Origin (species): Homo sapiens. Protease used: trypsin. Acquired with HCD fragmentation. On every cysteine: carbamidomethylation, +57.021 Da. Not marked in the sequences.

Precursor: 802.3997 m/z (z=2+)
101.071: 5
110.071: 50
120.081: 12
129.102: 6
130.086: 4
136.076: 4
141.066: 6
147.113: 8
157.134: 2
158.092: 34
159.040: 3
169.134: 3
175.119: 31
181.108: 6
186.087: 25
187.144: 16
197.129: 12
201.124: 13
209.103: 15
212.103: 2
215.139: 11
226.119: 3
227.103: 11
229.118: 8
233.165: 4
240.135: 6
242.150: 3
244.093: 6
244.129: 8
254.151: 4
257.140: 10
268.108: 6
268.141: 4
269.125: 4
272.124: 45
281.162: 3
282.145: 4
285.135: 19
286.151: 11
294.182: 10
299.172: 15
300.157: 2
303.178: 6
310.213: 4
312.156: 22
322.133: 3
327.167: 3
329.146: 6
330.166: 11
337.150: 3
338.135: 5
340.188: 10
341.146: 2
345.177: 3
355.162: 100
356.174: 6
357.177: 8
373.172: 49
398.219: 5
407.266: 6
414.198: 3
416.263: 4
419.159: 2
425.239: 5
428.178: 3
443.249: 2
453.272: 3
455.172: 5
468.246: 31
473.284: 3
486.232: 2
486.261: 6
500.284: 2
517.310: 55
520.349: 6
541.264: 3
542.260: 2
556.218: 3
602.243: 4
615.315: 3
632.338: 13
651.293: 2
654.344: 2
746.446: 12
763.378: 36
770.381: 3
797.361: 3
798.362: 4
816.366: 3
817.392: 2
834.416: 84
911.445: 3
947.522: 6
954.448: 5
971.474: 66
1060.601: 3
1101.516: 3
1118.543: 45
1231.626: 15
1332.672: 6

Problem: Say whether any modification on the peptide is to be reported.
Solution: Yes. To be listed: carbamylation on the N-terminus.

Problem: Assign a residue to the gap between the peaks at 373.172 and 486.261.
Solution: The peaks are 113.089 apart, matching leucine or isoleucine (L/I) with residue mass 113.084.

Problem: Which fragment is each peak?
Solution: {"y1": 175.119, "y2": 303.178, "y3": 416.263, "y4": 517.310, "y5": 632.338, "y6": 763.378, "y7": 834.416, "y8": 971.474, "y9": 1118.543, "y10": 1231.626, "y11": 1332.672, "b1": 159.040, "b2": 272.124, "b3": 373.172, "b4": 486.261, "b6": 770.381, "y1-NH3": 158.092, "y2-NH3": 286.151, "y4-NH3": 500.284, "y7-NH3": 817.392, "y9-NH3": 1101.516, "b3-H2O": 355.162, "b4-H2O": 468.246, "b5-H2O": 615.315, "b8-H2O": 954.448, "a2": 244.129, "a3": 345.177, "internal HA-CO": 181.108, "internal IT-CO": 187.144, "internal IT-H2O": 197.129, "internal HA": 209.103, "internal IT": 215.139, "internal LQ": 242.150, "internal FH-CO": 257.140, "internal FH": 285.135, "internal DTL-H2O": 312.156, "internal DTL": 330.166, "internal FHA": 356.174, "internal LFH": 398.219, "internal AMDT": 419.159, "internal HAMD": 455.172, "Q immonium": 101.071, "H immonium": 110.071, "F immonium": 120.081}

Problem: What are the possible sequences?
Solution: [Carbamyl]-DITLFHAMDTLQR
Reliability: 99%

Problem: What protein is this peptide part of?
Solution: Metastasis-associated protein MTA2 (MTA2, O94776), residues 228 to 240.

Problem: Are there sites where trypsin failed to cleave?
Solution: There are none.

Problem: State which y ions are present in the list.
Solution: y1, y2, y3, y4, y5, y6, y7, y8, y9, y10 and y11.

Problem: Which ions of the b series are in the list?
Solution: b1, b2, b3, b4 and b6.